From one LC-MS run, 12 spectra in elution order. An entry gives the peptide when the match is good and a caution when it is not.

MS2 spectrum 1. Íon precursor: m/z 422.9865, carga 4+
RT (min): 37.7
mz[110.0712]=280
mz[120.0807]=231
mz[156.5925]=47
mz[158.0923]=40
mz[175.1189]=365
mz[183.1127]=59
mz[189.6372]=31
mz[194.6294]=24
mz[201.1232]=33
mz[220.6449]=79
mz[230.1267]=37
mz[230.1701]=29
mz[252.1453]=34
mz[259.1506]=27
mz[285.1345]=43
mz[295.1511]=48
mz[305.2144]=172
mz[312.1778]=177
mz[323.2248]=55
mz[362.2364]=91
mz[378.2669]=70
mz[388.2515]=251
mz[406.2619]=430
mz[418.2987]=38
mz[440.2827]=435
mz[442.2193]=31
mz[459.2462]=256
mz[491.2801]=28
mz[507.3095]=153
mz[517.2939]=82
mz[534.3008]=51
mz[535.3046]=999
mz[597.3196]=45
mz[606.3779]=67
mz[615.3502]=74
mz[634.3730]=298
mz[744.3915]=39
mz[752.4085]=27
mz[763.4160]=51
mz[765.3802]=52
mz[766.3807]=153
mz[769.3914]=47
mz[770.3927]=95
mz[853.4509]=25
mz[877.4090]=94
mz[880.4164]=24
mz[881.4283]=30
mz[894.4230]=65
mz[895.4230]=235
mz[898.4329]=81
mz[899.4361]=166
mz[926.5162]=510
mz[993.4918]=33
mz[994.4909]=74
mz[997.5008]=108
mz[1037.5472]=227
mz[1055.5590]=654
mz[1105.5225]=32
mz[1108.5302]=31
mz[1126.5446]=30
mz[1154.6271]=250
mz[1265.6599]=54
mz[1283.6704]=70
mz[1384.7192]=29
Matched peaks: 158.0923 is y1-NH3, 175.1189 is y1, 305.2144 is tag ion, 378.2669 is a1, 406.2619 is b1, 606.3779 is a3, 634.3730 is b3, 763.4160 is b4, 926.5162 is y7, 1037.5472 is y8-H2O, 1055.5590 is y8, 1265.6599 is y10-H2O, 1283.6704 is y10
Assignment: [TMTpro]-TLDELREQPQR
P(correct): 0.35
Other candidates: another sequence or form [0.65]

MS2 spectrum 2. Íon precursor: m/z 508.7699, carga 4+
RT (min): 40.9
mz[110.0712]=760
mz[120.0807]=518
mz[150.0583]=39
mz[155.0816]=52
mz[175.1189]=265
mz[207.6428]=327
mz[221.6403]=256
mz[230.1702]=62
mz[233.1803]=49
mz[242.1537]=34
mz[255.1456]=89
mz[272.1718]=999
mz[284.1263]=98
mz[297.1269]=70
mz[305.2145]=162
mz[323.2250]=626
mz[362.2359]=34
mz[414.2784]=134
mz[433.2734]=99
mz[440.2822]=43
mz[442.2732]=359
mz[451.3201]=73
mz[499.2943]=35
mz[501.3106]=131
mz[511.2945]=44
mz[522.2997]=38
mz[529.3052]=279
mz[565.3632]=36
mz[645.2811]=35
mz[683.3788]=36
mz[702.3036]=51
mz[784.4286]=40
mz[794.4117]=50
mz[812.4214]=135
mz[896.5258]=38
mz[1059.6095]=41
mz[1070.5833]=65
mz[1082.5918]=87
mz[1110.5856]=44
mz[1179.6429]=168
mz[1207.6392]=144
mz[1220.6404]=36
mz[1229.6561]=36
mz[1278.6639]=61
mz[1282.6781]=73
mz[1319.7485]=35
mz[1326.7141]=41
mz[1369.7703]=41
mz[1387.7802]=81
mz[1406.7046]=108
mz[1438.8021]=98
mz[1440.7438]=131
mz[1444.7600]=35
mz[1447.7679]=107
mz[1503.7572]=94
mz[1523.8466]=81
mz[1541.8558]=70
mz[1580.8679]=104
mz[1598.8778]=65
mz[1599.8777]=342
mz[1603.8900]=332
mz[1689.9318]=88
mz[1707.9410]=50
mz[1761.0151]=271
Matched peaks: nothing assigned
Assignment: unassigned

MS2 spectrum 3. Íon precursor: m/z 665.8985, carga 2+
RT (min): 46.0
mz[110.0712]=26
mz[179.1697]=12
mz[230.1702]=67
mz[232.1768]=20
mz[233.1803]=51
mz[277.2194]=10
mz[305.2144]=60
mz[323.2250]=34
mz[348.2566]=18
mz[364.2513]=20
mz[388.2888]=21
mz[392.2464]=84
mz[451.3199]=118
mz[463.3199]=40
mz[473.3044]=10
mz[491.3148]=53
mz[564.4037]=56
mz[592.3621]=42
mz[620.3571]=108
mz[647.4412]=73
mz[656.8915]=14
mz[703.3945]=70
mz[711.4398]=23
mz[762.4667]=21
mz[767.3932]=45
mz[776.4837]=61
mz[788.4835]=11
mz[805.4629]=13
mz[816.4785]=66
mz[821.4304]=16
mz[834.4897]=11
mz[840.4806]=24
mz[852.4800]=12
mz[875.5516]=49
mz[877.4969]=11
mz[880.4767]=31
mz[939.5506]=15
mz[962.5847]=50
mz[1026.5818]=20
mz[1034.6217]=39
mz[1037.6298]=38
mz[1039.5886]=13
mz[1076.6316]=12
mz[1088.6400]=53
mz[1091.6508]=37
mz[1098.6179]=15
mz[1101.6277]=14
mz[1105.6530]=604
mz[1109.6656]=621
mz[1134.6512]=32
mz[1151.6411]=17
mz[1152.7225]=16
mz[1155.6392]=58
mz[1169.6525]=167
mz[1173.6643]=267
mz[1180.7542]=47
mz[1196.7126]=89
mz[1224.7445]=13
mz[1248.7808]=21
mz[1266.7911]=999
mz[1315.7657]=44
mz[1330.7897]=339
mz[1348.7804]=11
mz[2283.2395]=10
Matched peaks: nothing assigned
Assignment: no peptide assigned

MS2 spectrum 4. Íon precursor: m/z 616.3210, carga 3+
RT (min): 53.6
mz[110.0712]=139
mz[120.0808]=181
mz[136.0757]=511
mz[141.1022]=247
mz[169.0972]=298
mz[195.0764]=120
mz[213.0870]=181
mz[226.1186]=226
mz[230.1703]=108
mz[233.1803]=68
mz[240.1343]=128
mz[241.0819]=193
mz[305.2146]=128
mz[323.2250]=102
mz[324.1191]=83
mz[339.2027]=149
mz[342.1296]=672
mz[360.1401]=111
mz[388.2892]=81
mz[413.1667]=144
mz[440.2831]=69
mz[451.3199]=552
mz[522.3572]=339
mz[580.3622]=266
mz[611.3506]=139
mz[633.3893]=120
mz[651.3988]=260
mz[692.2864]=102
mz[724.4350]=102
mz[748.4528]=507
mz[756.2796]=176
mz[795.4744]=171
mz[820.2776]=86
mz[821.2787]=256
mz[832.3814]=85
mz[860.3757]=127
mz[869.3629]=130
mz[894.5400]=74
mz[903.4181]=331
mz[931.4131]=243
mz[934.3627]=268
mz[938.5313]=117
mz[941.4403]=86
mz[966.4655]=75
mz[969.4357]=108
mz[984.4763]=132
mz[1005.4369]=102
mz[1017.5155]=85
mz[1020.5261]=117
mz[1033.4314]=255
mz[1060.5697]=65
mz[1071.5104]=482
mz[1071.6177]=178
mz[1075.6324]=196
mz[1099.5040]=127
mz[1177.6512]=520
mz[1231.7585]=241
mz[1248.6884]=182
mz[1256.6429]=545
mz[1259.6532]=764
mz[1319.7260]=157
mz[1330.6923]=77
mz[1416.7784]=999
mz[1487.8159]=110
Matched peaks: nothing assigned
Assignment: no reliable match

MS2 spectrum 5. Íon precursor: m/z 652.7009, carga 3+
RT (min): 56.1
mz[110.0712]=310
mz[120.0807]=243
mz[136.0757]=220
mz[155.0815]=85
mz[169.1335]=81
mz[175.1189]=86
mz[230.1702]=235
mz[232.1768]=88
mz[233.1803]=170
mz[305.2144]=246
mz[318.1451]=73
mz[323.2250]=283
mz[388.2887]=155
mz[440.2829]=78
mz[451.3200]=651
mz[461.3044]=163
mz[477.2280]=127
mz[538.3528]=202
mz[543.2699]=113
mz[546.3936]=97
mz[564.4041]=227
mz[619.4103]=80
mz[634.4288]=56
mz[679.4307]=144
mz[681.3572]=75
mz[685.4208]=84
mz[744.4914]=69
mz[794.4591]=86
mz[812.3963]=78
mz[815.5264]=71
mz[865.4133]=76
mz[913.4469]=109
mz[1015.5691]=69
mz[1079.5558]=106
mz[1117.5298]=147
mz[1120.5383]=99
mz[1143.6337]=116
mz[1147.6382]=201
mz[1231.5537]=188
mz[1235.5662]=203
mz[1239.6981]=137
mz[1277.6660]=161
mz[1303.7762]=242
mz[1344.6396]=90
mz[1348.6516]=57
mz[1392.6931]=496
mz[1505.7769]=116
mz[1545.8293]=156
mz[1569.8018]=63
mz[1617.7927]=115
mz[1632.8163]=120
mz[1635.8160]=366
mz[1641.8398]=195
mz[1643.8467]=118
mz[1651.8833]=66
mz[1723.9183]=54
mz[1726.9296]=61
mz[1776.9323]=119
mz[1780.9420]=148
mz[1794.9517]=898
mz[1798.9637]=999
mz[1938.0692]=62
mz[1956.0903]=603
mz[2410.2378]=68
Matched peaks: nothing assigned
Assignment: unidentified

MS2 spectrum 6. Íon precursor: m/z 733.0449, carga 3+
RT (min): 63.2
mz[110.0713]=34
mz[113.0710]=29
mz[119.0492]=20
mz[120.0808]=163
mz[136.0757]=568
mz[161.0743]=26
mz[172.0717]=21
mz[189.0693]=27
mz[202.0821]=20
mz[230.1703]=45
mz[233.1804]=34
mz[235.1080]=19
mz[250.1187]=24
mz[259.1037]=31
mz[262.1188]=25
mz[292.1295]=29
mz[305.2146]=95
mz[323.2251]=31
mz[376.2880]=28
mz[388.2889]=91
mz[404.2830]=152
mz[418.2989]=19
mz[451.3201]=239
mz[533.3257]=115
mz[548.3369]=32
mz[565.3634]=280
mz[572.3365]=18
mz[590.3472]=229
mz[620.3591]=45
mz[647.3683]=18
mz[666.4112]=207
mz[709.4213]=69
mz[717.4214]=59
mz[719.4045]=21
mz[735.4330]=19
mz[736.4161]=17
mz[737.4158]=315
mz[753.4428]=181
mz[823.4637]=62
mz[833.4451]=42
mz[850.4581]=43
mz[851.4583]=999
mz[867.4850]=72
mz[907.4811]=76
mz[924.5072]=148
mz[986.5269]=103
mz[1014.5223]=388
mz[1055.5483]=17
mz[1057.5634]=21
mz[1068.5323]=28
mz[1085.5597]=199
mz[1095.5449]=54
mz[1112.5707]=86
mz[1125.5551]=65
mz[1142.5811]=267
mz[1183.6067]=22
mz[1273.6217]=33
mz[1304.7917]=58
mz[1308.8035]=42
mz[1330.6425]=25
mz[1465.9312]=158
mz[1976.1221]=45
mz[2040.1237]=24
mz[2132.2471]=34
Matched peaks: 120.0808 is Imm-F, 136.0757 is Imm-Y, 161.0743 is internal GM-CO, 172.0717 is internal GN, 189.0693 is internal GM, 202.0821 is internal NS, 235.1080 is internal YA, 259.1037 is internal GNS, 262.1188 is internal FN, 292.1295 is internal YAG, 305.2146 is tag ion, 376.2880 is a1, 404.2830 is b1, 451.3201 is y1, 533.3257 is b2, 548.3369 is y2-NH3, 565.3634 is y2, 572.3365 is b3-H2O, 590.3472 is b3, 666.4112 is y3, 709.4213 is a4, 719.4045 is b4-H2O, 735.4330 is y4-H2O, 736.4161 is y4-NH3, 737.4158 is b4, 753.4428 is y4, 823.4637 is a5, 833.4451 is b5-H2O, 850.4581 is y5-NH3, 851.4583 is b5, 867.4850 is y5, 907.4811 is y6-NH3, 924.5072 is y6, 986.5269 is a6, 1014.5223 is b6, 1055.5483 is y7, 1057.5634 is a7, 1068.5323 is b7-NH3, 1085.5597 is b7, 1095.5449 is y8-NH3, 1112.5707 is y8, 1125.5551 is b8-NH3, 1142.5811 is b8, 1183.6067 is y9, 1273.6217 is b9, 1330.6425 is b10
Assignment: [TMTpro]-VEGFNYAGMGNSTNK[TMTpro]
P(correct): 0.99
Elemental formula: C83[13C]14H151N21[15N]4O30S; Protein match: ATP-dependent RNA helicase A (Dhx9, A0A8I6ABZ7); Taxon: Rattus norvegicus; Residues the ladder does not order: none

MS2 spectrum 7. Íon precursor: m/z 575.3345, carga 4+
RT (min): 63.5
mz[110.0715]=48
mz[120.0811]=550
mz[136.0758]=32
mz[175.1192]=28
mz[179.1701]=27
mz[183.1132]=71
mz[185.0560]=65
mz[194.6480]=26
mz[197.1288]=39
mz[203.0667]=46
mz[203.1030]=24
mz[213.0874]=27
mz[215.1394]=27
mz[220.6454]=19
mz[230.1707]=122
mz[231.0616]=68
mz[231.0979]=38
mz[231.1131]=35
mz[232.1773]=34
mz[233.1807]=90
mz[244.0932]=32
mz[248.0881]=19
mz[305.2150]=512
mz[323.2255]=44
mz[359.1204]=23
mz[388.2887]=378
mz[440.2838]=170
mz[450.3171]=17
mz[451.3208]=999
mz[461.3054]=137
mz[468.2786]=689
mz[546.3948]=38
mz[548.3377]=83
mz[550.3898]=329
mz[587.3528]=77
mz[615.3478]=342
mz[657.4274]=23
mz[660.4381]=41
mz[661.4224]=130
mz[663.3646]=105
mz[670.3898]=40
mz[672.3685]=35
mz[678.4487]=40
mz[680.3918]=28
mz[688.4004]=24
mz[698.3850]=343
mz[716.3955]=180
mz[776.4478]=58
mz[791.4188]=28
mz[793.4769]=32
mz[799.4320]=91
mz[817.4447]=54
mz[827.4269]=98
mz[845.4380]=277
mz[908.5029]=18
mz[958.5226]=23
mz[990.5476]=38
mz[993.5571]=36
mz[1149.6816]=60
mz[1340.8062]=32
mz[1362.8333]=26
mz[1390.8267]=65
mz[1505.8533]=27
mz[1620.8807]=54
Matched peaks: nothing assigned
Assignment: unidentified

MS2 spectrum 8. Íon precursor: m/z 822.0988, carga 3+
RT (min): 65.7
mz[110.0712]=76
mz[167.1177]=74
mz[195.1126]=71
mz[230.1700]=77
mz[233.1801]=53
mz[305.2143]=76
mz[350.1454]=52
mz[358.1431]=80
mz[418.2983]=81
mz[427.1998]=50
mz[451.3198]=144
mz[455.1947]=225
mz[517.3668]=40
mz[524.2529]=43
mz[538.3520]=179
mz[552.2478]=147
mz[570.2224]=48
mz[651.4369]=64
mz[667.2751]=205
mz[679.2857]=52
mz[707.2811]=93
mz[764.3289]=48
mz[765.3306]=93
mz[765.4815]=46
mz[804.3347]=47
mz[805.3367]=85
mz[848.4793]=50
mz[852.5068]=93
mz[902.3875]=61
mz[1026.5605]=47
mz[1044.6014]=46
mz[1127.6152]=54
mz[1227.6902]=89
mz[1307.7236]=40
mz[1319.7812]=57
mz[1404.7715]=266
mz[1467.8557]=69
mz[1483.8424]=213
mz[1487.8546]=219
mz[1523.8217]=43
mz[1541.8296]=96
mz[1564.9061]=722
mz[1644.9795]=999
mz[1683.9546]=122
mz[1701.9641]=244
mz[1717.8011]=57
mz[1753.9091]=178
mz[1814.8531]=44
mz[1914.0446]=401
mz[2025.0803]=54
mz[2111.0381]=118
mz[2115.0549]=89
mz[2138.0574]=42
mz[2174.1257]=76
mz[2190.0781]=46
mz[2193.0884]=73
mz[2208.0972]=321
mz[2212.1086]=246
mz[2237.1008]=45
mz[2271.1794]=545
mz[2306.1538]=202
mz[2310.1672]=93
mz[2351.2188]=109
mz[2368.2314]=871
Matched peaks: nothing assigned
Assignment: not identified

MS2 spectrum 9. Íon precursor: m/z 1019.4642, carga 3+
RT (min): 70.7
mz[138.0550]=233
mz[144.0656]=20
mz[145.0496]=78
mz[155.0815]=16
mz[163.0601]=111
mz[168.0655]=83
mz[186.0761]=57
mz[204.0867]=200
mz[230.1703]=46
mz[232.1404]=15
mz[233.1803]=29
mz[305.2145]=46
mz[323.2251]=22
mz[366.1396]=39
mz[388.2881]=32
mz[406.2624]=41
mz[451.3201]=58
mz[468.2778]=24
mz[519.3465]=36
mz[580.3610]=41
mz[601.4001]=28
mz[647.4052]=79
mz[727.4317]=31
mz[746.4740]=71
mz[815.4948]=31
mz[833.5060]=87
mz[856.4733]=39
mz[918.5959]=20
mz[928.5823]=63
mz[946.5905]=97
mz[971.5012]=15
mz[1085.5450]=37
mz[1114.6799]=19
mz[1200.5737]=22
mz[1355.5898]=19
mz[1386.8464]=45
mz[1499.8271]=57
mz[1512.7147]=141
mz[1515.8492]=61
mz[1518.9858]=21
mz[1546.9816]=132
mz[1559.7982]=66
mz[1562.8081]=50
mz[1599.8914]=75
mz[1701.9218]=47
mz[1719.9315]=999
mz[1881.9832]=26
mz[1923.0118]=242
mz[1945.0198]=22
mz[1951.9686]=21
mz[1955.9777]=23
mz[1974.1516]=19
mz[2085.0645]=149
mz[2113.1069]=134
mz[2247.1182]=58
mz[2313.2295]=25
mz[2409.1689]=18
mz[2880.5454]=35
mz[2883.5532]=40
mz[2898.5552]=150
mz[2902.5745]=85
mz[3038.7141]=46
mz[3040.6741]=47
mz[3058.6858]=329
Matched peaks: nothing assigned
Assignment: no confident match

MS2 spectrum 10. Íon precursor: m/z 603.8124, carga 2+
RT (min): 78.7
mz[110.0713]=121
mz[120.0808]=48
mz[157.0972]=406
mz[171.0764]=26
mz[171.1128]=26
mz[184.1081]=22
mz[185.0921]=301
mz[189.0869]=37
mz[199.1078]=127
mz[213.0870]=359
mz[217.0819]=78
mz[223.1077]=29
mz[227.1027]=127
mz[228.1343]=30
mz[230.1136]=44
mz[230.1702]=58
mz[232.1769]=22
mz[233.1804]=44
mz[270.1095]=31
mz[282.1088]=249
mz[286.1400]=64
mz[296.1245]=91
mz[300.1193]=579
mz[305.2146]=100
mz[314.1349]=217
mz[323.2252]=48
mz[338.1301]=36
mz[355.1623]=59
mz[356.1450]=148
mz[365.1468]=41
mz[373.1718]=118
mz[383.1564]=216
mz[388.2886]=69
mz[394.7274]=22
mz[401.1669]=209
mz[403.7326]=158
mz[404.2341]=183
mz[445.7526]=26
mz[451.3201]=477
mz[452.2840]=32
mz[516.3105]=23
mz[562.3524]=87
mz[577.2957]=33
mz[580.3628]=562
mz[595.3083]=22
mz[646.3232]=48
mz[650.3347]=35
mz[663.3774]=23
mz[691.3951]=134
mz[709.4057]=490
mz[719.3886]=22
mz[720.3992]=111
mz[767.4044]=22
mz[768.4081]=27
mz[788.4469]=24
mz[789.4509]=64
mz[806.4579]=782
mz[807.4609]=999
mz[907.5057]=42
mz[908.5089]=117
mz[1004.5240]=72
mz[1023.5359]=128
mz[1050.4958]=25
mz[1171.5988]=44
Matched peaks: 282.1088 is b2-H2O, 300.1193 is b2, 305.2146 is tag ion, 356.1450 is internal EPE, 373.1718 is a3, 383.1564 is b3-H2O, 394.7274 is y4-H2O++, 401.1669 is b3, 403.7326 is y4++, 451.3201 is y1, 562.3524 is y2-H2O, 580.3628 is y2, 788.4469 is y4-H2O, 806.4579 is y4, 907.5057 is y5
Assignment: [Acetyl]-EQTEPEK[TMTpro]
P(correct): 0.35
Other candidates: another sequence or form [0.65]

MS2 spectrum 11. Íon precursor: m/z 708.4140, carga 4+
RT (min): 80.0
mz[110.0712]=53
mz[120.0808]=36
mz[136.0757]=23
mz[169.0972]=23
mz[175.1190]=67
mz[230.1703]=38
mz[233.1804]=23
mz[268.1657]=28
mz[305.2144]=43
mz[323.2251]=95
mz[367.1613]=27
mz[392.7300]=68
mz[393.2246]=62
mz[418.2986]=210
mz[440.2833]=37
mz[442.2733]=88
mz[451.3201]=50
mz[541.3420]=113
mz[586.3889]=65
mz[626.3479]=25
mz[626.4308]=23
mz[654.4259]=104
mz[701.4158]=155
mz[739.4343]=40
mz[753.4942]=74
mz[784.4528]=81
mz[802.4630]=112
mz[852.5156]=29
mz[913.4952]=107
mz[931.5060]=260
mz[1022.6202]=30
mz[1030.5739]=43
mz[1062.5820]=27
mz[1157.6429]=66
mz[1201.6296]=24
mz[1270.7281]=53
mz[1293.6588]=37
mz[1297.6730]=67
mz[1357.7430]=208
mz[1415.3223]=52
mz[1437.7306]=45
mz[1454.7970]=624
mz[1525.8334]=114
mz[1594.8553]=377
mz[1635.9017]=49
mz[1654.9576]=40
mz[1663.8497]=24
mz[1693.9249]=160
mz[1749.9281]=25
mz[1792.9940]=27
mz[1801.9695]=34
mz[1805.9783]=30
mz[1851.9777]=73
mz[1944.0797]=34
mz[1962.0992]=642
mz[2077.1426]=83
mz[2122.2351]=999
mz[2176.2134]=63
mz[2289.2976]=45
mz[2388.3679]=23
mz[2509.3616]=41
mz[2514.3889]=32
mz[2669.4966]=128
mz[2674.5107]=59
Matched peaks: nothing assigned
Assignment: no confident match

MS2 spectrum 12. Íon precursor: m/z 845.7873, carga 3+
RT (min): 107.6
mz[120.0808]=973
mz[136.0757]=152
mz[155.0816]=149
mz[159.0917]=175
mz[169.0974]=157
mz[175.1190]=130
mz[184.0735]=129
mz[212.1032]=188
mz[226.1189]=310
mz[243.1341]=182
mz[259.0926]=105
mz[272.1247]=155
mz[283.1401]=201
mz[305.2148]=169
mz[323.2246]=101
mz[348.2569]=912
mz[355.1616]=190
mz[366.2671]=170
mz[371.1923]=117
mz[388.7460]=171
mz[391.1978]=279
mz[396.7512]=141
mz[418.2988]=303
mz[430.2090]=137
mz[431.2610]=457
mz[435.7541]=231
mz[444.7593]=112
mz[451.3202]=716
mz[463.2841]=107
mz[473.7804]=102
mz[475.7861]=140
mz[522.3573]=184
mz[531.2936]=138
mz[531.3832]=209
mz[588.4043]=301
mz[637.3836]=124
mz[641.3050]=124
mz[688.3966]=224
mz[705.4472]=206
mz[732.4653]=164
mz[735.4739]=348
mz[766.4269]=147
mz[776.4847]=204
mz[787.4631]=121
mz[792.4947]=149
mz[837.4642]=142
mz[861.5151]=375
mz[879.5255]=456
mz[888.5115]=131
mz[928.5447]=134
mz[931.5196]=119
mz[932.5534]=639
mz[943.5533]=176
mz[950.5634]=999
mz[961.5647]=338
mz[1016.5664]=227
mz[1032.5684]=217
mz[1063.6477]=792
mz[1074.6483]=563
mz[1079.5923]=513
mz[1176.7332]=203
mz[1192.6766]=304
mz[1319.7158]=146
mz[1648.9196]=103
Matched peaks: nothing assigned
Assignment: no peptide assigned

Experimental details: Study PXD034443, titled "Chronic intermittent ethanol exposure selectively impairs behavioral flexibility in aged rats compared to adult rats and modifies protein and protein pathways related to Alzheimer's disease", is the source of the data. Origin (species): Rattus norvegicus. Enzyme used for proteolysis: trypsin. MS used: Q Exactive HF.